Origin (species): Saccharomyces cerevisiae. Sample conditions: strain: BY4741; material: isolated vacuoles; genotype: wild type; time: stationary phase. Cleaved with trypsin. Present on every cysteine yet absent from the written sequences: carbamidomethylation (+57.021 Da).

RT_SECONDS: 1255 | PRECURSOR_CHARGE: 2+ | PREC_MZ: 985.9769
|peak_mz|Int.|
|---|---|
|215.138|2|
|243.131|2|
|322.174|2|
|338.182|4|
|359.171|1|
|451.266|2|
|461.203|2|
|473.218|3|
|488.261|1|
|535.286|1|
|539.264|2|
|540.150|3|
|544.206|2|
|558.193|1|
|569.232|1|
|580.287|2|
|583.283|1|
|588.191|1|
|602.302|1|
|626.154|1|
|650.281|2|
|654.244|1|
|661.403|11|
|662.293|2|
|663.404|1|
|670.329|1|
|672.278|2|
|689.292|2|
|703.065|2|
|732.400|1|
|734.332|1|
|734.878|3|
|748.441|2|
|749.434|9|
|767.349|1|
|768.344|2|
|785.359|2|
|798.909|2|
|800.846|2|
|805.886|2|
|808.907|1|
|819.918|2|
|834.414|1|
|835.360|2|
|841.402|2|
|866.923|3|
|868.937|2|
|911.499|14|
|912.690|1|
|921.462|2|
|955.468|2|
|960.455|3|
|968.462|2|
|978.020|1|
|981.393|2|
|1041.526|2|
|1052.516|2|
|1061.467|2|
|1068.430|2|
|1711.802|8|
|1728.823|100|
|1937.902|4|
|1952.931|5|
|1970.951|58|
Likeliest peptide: ELPFNNSEEYSPLLYR [90%]
PTMs: none | Molecular formula: C90H131N21O29 | Intensity explained: 70% | Backbone bonds with an ion: 7 of 15 | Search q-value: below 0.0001 | From protein: Vacuolar transporter chaperone 3 complex subunit 3 (VTC3, Q02725) | Protein's organism: Saccharomyces cerevisiae | Observed mass: 1969.939 Da
What each peak is: a2 (215.138), b2 (243.131), b3-H2O (322.174), y2 (338.182), internal-PFN (359.171), y3 (451.266), internal-PFNN (473.218), b5-H2O (583.283), y5 (661.403), internal-PFNNSE (689.292), y6 (748.441), y7 (911.499), y15 2+ (921.462), y14-NH3 (1711.802), y14 (1728.823), precursor (1970.951)